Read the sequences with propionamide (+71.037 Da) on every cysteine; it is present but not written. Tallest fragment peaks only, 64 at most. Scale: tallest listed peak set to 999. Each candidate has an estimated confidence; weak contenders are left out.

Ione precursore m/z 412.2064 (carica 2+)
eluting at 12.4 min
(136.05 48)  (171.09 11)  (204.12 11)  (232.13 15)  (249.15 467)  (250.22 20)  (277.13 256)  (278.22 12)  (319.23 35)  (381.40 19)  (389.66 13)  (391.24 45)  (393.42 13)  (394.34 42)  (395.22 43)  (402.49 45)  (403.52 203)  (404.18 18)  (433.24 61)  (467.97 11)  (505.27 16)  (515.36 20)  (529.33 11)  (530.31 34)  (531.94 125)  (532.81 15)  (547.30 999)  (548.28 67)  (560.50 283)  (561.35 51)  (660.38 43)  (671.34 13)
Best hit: YINNSGR
P(correct): 99%
Runners-up: none in contention
Modified residues: none
Formula: C34H54N12O12
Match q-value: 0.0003
Protein: CDP-glycerol:Poly(Glycerophosphate) glycerophosphotransferase (CD630_02440, Q18CY0)
Organism: Clostridioides difficile
Precursor neutral mass: 822.398 Da
What each peak is: 232.13 y2; 319.23 y3; 433.24 y4; 547.30 y5; 660.38 y6; 277.13 b2; 391.24 b3; 505.27 b4; 530.31 y5-NH3; 249.15 a2; 403.52 p-H2O++; 548.28 y5 isotope

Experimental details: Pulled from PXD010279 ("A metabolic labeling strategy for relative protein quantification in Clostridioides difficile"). Source organism: Clostridioides difficile 630. Conditions of this sample: strain: 630Δerm; material: cells; extract: cytosolic protein fraction; medium: brain heart infusion (BHI) complex medium; time: late exponential phase; internal standard: 15N-labelled cells grown on 15N-CDCM. Peptides were produced with trypsin as the protease. Fragmentation was carried out by CID, with LTQ Orbitrap Velos as the instrument. Fragment masses are of low resolution, good to about 0.5 m/z.